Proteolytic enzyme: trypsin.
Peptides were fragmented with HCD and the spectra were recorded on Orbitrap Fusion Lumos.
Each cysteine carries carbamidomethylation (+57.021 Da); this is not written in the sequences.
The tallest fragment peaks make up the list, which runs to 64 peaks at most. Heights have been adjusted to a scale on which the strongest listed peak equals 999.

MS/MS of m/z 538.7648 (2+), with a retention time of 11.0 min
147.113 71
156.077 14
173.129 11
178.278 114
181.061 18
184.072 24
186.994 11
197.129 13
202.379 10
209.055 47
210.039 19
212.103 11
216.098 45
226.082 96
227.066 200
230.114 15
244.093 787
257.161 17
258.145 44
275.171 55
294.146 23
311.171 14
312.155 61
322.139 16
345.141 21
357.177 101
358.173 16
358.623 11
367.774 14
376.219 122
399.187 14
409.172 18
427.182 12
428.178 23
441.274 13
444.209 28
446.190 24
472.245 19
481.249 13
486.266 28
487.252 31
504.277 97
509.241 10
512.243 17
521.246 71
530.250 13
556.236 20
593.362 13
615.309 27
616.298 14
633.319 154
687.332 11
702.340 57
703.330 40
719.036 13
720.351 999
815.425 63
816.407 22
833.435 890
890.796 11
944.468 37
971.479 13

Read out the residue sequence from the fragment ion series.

Precursor record: m/z 538.7648 | charge 2+ | neutral mass 1075.515 Da.

From the C-terminus, the y series, with water plus one proton (19.018) as its origin:
y1 147.113: +128.095 = K
y2 275.171: +128.058 = Q
y3 376.219: +101.048 = T
y4 504.277: +128.058 = Q
y5 633.319: +129.042 = E
y6 720.351: +87.032 = S
y7 833.435: +113.084 = L/I
The last y ion falls 243.09 short of MH+, which corresponds to a gap, perhaps D + Q, or E + N, or G + W

b series read N-terminus first; origin at a proton (1.007):
b2 244.093: +243.086 = a gap, perhaps D + Q, or E + N, or G + W
b3 357.177: +113.084 = L/I
b4 444.209: +87.032 = S

Reading, N- to C-terminus: [gap 243.086]LSEQTQK (unresolved stretches are given as masses). Leu and Ile weigh the same, so both are written L.

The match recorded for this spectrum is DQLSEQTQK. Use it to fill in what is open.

243.086 Da is DQ, whose residues add up to 243.086.
Calculated mass 1075.515 Da; observed 1075.515 Da.

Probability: 99%
Peak identities: 147.113 -> y1, 212.103 -> internal-QT-H2O, 216.098 -> a2, 226.082 -> b2-H2O, 227.066 -> b2-NH3, 230.114 -> internal-QT, 244.093 -> b2, 257.161 -> y2-H2O, 258.145 -> y2-NH3, 275.171 -> y2, 345.141 -> internal-SEQ, 357.177 -> b3, 358.173 -> internal-QTQ, 376.219 -> y3, 427.182 -> b4-NH3, 444.209 -> b4, 446.190 -> internal-SEQT, 472.245 -> y8-H2O(2+), 481.249 -> y8(2+), 486.266 -> y4-H2O, 487.252 -> y4-NH3, 504.277 -> y4, 530.250 -> precursor-NH3(2+), 615.309 -> y5-H2O, 616.298 -> y5-NH3, 633.319 -> y5, 702.340 -> y6-H2O, 703.330 -> y6-NH3, 720.351 -> y6, 815.425 -> y7-H2O, 816.407 -> y7-NH3, 833.435 -> y7, 944.468 -> y8-NH3